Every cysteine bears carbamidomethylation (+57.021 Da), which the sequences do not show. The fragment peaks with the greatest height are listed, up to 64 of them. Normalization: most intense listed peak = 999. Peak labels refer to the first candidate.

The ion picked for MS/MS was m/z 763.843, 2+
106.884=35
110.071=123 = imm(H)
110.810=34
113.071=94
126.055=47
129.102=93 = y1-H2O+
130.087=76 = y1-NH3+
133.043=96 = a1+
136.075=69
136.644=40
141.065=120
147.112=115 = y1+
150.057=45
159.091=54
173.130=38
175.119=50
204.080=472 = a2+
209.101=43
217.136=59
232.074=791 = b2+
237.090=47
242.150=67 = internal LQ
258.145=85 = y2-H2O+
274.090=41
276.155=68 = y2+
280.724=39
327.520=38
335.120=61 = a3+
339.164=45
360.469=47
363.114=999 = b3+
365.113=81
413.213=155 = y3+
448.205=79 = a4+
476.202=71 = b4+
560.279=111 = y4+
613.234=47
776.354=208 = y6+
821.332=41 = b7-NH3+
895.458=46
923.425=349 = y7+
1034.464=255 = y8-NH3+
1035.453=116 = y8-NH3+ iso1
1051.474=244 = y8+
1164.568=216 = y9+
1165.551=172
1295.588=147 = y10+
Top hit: CAMLQFSEFHEK
Match probability: 0.99
Modified residues: only the fixed ones; Molecular formula: C67H99N17O20S2; Theoretical neutral mass: 1525.6694 Da; Intensity explained: 79%; From protein: Dual E2 ubiquitin-conjugating enzyme/E3 ubiquitin-protein ligase BIRC6 (BIRC6, Q9NR09); Location: 1319-1330; Organism: Homo sapiens; Order not shown by the fragments: C1-A2, S7-E8

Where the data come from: In terms of species, the sample is from Homo sapiens. Acquisition instrument: Q Exactive.